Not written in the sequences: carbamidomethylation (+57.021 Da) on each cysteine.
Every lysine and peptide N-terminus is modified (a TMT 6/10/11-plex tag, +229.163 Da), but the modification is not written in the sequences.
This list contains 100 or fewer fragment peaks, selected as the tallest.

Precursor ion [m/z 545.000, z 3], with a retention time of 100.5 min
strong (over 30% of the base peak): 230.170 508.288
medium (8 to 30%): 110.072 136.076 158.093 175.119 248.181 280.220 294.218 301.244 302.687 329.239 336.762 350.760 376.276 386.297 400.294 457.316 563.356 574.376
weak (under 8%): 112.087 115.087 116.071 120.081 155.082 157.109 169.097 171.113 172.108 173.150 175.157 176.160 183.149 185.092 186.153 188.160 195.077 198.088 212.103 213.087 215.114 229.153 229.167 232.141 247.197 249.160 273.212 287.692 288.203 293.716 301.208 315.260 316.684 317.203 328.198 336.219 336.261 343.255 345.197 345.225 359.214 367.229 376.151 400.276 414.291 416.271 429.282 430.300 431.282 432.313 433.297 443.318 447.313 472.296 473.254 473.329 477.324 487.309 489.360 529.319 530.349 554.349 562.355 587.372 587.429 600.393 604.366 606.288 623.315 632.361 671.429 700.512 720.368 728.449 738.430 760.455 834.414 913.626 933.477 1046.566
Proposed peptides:
  KLVNPDYLGR | high, 99%
Modified residues: only the fixed ones | Molecular formula: C69[13C]8H127N17[15N]2O19 | Explained intensity: 47% | Neutral mass: 1631.978 Da
Peaks accounted for: 112.087: imm. R-NH3, 136.076: imm. Y, 157.109: y1-H2O, 158.093: y1-NH3, 175.119: y1, 215.114: y2-NH3, 230.170: intact tag, 232.141: y2, 294.218: b1(2+), 328.198: y3-NH3, 345.225: y3, 350.760: b2(2+), 376.151: int. PDY, 400.294: b3(2+), 457.316: b4(2+), 508.288: y4, 554.349: b6-H2O(2+), 563.356: b6(2+), 587.429: b1, 606.288: y5-NH3, 623.315: y5, 700.512: b2, 720.368: y6, 834.414: y7, 913.626: b4, 933.477: y8, 1046.566: y9

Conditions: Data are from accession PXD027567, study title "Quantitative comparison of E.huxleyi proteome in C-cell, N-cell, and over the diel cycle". Sample from Emiliania huxleyi. Proteins were cut into peptides with trypsin. How were the spectra acquired? On Q Exactive HF, using HCD.